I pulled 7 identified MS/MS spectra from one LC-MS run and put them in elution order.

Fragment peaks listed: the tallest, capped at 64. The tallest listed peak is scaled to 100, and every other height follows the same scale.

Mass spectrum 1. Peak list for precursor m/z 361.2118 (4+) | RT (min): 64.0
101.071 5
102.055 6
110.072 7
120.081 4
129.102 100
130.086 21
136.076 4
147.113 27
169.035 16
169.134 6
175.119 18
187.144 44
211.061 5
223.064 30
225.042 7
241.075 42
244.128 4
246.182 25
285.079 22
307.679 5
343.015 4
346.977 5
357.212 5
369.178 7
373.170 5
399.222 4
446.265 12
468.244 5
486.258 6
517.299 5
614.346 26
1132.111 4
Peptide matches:
1. TIDKEIKPAAEVK, 0.90
Modifications: none | Protein: Nuclear Pore complex Protein (npp-9, Q86G90)
Fragment annotation: 102.055 is imm(E), 129.102 is y1-H2O, 130.086 is y1-NH3, 147.113 is y1, 187.144 is a2, 246.182 is y2, 307.679 is y6²⁺, 357.212 is y3-H2O, 369.178 is PAAE internal, 373.170 is DKE internal, 446.265 is y4, 468.244 is PAAEV internal, 486.258 is IDKE internal, 517.299 is y5, 614.346 is y6

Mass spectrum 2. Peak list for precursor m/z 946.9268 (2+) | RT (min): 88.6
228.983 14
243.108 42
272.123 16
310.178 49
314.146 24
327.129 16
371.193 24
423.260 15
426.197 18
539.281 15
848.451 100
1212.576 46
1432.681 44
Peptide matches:
1. GANAM[Oxidation]GYSNYPDNVIYK, 0.90
Modifications: oxidation on M5 | Protein: Pyruvate carboxylase 1 (pyc-1, O17732)
Fragment annotation: 243.108 is b3, 310.178 is y2, 314.146 is b4, 327.129 is PDN internal, 423.260 is y3, 426.197 is PDNV internal, 539.281 is PDNVI internal, 848.451 is y7, 1212.576 is y10, 1432.681 is y12

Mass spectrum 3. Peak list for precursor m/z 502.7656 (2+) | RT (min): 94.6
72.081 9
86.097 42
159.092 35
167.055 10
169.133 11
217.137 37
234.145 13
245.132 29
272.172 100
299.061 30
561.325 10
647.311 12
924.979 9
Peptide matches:
1. IMLPYDPR, 0.90
Modifications: none | Protein: Small ribosomal subunit protein uS3 (rps-3, P48152)
Fragment annotation: 86.097 is imm(L/I), 217.137 is a2, 245.132 is b2, 272.172 is y2, 647.311 is y5

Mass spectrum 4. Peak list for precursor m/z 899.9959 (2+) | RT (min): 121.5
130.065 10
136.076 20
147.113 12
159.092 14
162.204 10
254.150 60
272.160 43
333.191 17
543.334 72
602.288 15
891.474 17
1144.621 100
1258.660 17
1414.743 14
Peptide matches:
1. GTIIGVNPGVGYQPWLK, 0.90
Modifications: none
Fragment annotation: 136.076 is imm(Y), 147.113 is y1, 159.092 is imm(W), 254.150 is b3-H2O, 272.160 is b3, 543.334 is y4, 891.474 is y7, 1144.621 is y10, 1258.660 is y11, 1414.743 is y13

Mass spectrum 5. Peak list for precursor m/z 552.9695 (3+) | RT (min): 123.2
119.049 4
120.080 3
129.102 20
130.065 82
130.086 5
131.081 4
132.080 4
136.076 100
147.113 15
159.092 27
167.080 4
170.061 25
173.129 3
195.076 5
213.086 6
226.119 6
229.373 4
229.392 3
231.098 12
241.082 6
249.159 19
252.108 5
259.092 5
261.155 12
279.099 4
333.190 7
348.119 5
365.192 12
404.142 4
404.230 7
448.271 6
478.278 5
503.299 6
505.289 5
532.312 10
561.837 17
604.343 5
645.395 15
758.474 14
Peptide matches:
1. EEYILNHLIGTLNK, 0.99
Modifications: none | Protein: 3-hydroxyisobutyryl-CoA hydrolase, mitochondrial (hach-1, Q19278)
Fragment annotation: 129.102 is y1-H2O, 130.086 is y1-NH3, 131.081 is y2²⁺, 136.076 is imm(Y), 147.113 is y1, 231.098 is a2, 241.082 is b2-H2O, 252.108 is NH internal, 259.092 is b2, 261.155 is y2, 365.192 is LNH internal, 404.142 is b3-H2O, 448.271 is y8²⁺, 478.278 is ILNH internal, 505.289 is y9²⁺, 532.312 is y5, 561.837 is y10²⁺, 645.395 is y6, 758.474 is y7

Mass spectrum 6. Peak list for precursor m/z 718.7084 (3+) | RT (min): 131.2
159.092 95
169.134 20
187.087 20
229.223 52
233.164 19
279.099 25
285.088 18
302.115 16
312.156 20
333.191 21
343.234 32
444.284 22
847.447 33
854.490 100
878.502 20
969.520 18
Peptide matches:
1. IFEAADAPIAWDPVDVTPVK, 0.90
Modifications: none | Protein: Probable isocitrate dehydrogenase [NAD] subunit alpha, mitochondrial (idha-1, Q93714)
Fragment annotation: 159.092 is imm(W), 233.164 is a2, 302.115 is WD internal, 312.156 is DPV internal, 343.234 is y3, 444.284 is y4, 847.447 is y16²⁺, 854.490 is y8, 969.520 is y9

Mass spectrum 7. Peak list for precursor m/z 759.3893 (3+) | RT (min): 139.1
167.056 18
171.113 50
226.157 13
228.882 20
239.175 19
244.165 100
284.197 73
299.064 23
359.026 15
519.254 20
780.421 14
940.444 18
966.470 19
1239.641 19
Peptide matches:
1. GLLLSC[Carbamidomethyl]IRDPNPC[Carbamidomethyl]IFFEPK, 0.90
Modifications: carbamidomethylation on C6 and carbamidomethylation on C13 | Protein: 2-oxoisovalerate dehydrogenase subunit beta, mitochondrial (bckd-1b, Q93619)
Fragment annotation: 171.113 is b2, 244.165 is y2, 284.197 is b3, 519.254 is y8²⁺, 780.421 is y6, 940.444 is y7, 1239.641 is b11

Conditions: Sample species: Caenorhabditis elegans. The peptides result from digestion with trypsin. Acquisition details: instrument Q Exactive HF, fragmentation HCD.